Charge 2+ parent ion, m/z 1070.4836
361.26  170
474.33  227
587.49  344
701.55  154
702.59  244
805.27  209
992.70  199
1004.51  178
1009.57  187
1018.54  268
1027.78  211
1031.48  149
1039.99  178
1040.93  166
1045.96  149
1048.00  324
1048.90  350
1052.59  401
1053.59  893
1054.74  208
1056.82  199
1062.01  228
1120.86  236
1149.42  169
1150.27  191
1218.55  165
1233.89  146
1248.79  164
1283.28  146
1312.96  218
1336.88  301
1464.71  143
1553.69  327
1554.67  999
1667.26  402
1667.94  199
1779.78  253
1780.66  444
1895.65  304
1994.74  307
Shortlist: no confident match
Measured neutral mass: 2138.953 Da

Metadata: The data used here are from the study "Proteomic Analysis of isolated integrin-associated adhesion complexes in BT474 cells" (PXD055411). Source organism: Homo sapiens. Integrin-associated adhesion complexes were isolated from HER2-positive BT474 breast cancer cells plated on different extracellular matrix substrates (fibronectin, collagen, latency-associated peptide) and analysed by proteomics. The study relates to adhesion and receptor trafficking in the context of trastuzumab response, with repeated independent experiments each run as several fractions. Sample details: strain: BT474; material: isolated integrin-associated adhesion complexes. Instrument = LTQ FT. Low-resolution MS/MS; allow 0.5 m/z on fragment masses.